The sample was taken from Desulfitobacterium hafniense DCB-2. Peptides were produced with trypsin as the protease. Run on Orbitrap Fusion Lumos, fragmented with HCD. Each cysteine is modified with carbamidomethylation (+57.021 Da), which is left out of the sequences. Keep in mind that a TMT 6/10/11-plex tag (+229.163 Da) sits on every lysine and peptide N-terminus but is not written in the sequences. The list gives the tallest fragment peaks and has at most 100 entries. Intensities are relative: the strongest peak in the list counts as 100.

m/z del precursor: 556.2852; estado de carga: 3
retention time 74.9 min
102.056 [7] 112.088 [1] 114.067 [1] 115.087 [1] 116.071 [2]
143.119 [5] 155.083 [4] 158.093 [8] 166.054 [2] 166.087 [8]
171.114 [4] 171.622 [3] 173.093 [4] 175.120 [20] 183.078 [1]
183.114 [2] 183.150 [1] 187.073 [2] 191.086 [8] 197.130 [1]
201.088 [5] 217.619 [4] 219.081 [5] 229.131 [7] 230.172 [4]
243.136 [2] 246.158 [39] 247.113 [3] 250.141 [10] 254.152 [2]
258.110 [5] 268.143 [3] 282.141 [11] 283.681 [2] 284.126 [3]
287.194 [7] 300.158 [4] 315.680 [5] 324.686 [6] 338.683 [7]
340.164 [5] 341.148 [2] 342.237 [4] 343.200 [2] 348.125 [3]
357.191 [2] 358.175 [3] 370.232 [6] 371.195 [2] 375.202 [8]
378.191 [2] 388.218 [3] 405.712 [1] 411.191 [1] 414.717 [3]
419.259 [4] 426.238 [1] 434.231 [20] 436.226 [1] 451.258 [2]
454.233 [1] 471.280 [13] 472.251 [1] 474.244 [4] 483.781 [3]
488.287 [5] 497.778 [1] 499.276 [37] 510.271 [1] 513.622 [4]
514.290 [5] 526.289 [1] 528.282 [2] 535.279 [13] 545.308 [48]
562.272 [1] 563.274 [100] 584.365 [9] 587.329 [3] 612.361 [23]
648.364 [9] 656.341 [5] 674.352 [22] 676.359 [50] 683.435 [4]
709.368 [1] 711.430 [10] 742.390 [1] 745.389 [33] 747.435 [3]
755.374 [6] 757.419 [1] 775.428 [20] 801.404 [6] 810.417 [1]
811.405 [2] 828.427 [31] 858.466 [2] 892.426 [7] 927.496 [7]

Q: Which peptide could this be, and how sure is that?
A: {"GM[Oxidation]ELVM[Oxidation]AEGLEAR": "99%"}

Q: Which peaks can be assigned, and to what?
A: 102.06 imm. E; 112.09 imm. R-NH3; 143.12 int(GL-CO); 158.09 y1-NH3; 171.11 int(GL); 173.09 int(AE-CO); 175.12 y1; 183.08 int(AE-H2O); 187.07 int(EG); 191.09 int(M[Oxidation]A-CO); 201.09 int(AE); 219.08 int(M[Oxidation]A); 229.13 y2-NH3; 230.17 intact tag; 243.14 int(EL); 246.16 y2; 247.11 int(VM[Oxidation]); 258.11 int(AEG); 287.19 b1; 300.16 int(EGL); 348.13 int(M[Oxidation]AE); 357.19 y3-H2O; 358.18 y3-NH3; 370.23 b2-CH4SO; 371.20 int(AEGL); 375.20 y3; 434.23 b2; 488.29 y4; 499.28 b3-CH4SO; 528.28 y5-NH3; 535.28 a3; 545.31 y5; 563.27 b3; 612.36 b4-CH4SO; 648.36 a4; 656.34 y6-H2O; 674.35 y6; 676.36 b4; 711.43 b5-CH4SO; 745.39 y7; 747.44 a5; 757.42 b5-H2O; 775.43 b5; 828.43 y8-CH4SO; 858.47 b6-CH4SO; 892.43 y8; 927.50 y9-CH4SO

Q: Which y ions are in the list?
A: y1, y2, y3, y4, y5, y6, y7 and y8.

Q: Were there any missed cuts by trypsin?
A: None present.

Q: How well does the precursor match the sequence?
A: Theoretical m/z 556.2829; mass error +4.1 ppm.